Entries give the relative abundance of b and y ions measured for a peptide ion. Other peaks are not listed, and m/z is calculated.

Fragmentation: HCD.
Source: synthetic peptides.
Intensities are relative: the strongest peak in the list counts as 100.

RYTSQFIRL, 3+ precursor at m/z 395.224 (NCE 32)
132.1019	21	y1+
274.6814	3	y4++
288.2030	53	y2+
320.1717	35	b2+
401.2871	65	y3+
421.2194	30	b3+
508.2514	35	b4+
548.3555	100	y4+
636.3100	24	b5+
676.4141	12	y5+

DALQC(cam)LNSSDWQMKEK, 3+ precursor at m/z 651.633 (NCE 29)
147.1128	37	y1+
187.0713	45	b2+
276.1554	9	y2+
300.1554	16	b3+
404.2504	12	y3+
535.2908	15	y4+
569.7635	15	y9++
626.7850	22	y10++
663.3494	8	y5+
683.3270	23	y11++
763.3423	100	y12++
827.3716	40	y13++
849.4287	18	y6+
883.9136	20	y14++
1138.5198	16	y9+
1252.5626	14	y10+
1365.6467	10	y11+

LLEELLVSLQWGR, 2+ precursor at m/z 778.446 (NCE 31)
175.1190	13	y1+
227.1754	24	b2+
232.1404	5	y2+
356.2180	18	b3+
418.2197	16	y3+
485.2606	29	b4+
546.2783	25	y4+
598.3447	27	b5+
659.3624	48	y5+
746.3944	100	y6+
845.4628	67	y7+
958.5469	63	y8+
1071.6310	29	y9+
1200.6736	21	y10+
1329.7162	20	y11+

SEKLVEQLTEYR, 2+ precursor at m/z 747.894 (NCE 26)
175.1190	8	y1+
217.0819	6	b2+
338.1823	28	y2+
345.1768	22	b3+
458.2609	65	b4+
467.2249	11	y3+
557.3293	45	b5+
568.2725	25	y4+
639.8563	81	y10++
681.3566	20	y5+
686.3719	18	b6+
704.3776	6	y11++
809.4152	40	y6+
814.4305	6	b7+
927.5146	9	b8+
938.4578	100	y7+
1028.5623	4	b9+
1037.5262	94	y8+
1150.6102	62	y9+
1157.6049	10	b10+
1278.7052	5	y10+
1320.6682	2	b11+

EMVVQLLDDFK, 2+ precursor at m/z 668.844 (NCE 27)
147.1128	7	y1+
261.0904	66	b2+
294.1812	19	y2+
360.1588	39	b3+
409.2082	10	y3+
439.7346	5	y7++
459.2272	7	b4+
489.2687	10	y8++
524.2351	31	y4+
538.8030	4	y9++
587.2858	4	b5+
637.3192	49	y5+
700.3698	6	b6+
750.4033	72	y6+
813.4539	2	b7+
878.4618	81	y7+
977.5302	100	y8+
1076.5986	52	y9+

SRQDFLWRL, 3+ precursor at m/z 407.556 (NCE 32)
244.1166	3	b4++
244.1404	8	b2+
288.2030	7	y2+
372.1990	8	b3+
474.2823	90	y3+
487.2259	100	b4+
587.3664	33	y4+
634.2944	32	b5+
734.4348	2	y5+
747.3784	1	b6+

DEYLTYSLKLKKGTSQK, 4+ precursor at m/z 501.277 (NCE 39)
147.1128	60	y1+
245.0768	100	b2+
275.1714	8	y2+
362.2034	16	y3+
408.1401	8	b3+
445.2769	8	y8++
460.9452	8	y12+++
463.2511	8	y4+
494.6277	8	y13+++
509.3244	32	y9++
520.2725	56	y5+
565.8664	20	y10++
609.3824	92	y11++
648.3675	48	y6+
690.9141	64	y12++
741.4379	84	y13++
776.4625	40	y7+
797.9800	16	y14++
889.5466	44	y8+
1017.6415	20	y9+
1130.7256	4	y10+
1217.7576	8	y11+

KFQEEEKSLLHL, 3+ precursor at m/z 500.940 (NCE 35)
132.1019	14	y1+
269.1608	100	y2+
276.1707	9	b2+
355.7316	7	y6++
382.2449	20	y3+
404.2292	9	b3+
420.2529	5	y7++
460.2296	1	b7++
495.3289	7	y4+
503.7456	5	b8++
533.2719	9	b4+
549.2955	4	y9++
560.2877	11	b9++
582.3610	47	y5+
613.3248	9	y10++
616.8297	8	b10++
662.3144	14	b5+
685.3591	9	b11++
686.8590	24	y11++
710.4559	11	y6+
791.3570	15	b6+
839.4985	5	y7+
919.4520	5	b7+
968.5411	4	y8+
1097.5837	9	y9+
1119.5681	1	b9+

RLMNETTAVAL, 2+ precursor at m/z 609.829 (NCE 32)
132.1019	24	y1+
203.1390	38	y2+
302.2074	3	y3+
401.2329	3	b3+
459.2291	4	b8++
515.2759	3	b4+
644.3185	10	b5+
745.3661	6	b6+
818.4254	3	y8+
846.4138	19	b7+
917.4509	100	b8+
1016.5193	54	b9+
1087.5564	13	b10+

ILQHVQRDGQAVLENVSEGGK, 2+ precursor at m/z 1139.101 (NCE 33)
147.1128	6	y1+
204.1343	9	y2+
261.1557	52	y3+
390.1983	29	y4+
477.2303	100	y5+
492.2929	22	b4+
576.2988	32	y6+
588.3176	7	b10++
591.3613	24	b5+
623.8362	43	b11++
673.3704	42	b12++
690.3417	51	y7+
729.9124	23	b13++
794.4337	37	b14++
819.3843	41	y8+
851.4552	59	b15++
900.9894	36	b16++
932.4683	61	y9+
944.5054	18	b17++
961.9875	27	y18++
990.5479	49	b8+
1009.0267	18	b18++
1026.0168	27	y19++
1031.5367	10	y10+
1037.5375	8	b19++
1066.0482	10	b20++
1082.5588	8	y20++
1102.5739	11	y11+
1175.6279	20	b10+
1246.6650	19	b11+
1287.6539	19	y13+
1345.7335	47	b12+
1458.8176	21	b13+
1587.8601	18	b14+

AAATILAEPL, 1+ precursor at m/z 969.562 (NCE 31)
132.1019	14	y1+
143.0815	10	b2+
214.1186	16	b3+
229.1547	86	y2+
315.1663	82	b4+
358.1973	6	y3+
428.2504	100	b5+
541.3344	74	b6+
612.3715	38	b7+
741.4141	16	b8+

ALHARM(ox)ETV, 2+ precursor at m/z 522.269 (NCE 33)
110.0706	36	Imm-H
118.0863	6	y1+
185.1284	8	b2+
219.1339	10	y2+
275.1664	2	b5++
322.1874	32	b3+
393.2245	5	b4+
413.2054	15	b7++
430.2082	100	y7++
463.7293	17	b8++
486.7502	11	y8++
549.3256	4	b5+
651.3130	10	y5+
696.3610	3	b6+
722.3502	44	y6+
825.4036	5	b7+
859.4091	26	y7+
926.4512	2	b8+

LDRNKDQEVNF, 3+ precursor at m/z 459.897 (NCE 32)
166.0863	100	y1+
229.1183	12	b2+
280.1292	7	y2+
314.1823	4	b5++
371.6957	20	b6++
385.2194	9	b3+
435.7250	32	b7++
499.2623	15	b4+
500.2463	65	b8++
549.7805	23	b9++
606.8020	17	b10++
627.3573	16	b5+
742.3842	28	b6+
870.4428	10	b7+

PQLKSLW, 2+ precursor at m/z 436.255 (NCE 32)
205.0972	100	y1+
226.1186	90	b2+
318.1812	7	y2+
339.2027	47	b3+
467.2976	13	b4+
533.3082	15	y4+
554.3297	27	b5+
646.3923	32	y5+
667.4138	13	b6+
774.4509	19	y6+